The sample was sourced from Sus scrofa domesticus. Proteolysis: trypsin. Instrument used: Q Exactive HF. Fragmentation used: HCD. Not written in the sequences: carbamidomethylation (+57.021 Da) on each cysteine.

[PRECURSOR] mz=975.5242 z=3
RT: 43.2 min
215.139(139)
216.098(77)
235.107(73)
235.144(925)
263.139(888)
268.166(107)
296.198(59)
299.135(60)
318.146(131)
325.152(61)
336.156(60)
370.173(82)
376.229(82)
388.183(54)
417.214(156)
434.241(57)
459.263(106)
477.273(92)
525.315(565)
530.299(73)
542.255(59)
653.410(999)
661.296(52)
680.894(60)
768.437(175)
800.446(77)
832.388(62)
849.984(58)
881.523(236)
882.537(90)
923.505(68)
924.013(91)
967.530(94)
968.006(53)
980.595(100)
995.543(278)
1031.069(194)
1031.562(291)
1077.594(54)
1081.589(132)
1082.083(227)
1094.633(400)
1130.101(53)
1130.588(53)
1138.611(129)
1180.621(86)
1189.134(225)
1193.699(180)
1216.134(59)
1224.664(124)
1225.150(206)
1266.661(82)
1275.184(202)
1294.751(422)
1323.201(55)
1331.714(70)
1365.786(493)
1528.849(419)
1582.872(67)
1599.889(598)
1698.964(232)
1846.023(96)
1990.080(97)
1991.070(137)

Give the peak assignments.
525.315 [y5+], 653.410 [y6+ +K], 768.437 [y7+ +D], 881.523 [y8+ +L], 980.595 [y9+ +V], 1094.633 [y10+ +N], 1193.699 [y11+ +V], 1294.751 [y12+ +T], 1365.786 [y13+ +A], 1528.849 [y14+ +Y], 1599.889 [y15+ +A], 800.446 [y15++], 1698.964 [y16+ +V], 849.984 [y16++], 1846.023 [y17+ +F], 923.505 [y17++], 1990.080 [y19+ +GS], 995.543 [y19++], 1031.069 [y20++ +A], 1081.589 [y21++ +T], 1138.611 [y22++ +N], 1189.134 [y23++ +T], 1224.664 [y24++ +A], 1275.184 [y25++ +T], 1331.714 [y26++ +I], 263.139 [b2+ +YV], 376.229 [b3+ +I], 477.273 [b4+ +T], 1077.594 [y10-NH3+], 1582.872 [y15-NH3+], 1130.101 [y22-NH3++], 1180.621 [y23-NH3++], 1216.134 [y24-NH3++], 1266.661 [y25-NH3++], 1323.201 [y26-NH3++], 459.263 [b4-H2O+], 530.299 [b5-H2O+], 235.144 [a2+], 215.139 [int(IT)], 216.098 [int(TN)], 235.107 [int(SF)], 318.146 [int(YAT-H2O)], 336.156 [int(YAT)], 388.183 [int(TATN)], 924.013 [y17++ isotope], 1031.562 [y20++ isotope], 1082.083 [y21++ isotope], 1991.070 [y19+ isotope]

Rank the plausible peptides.
YVITATNTAGSFVAYATVNVLDKPGPVR
Probability correct: 0.99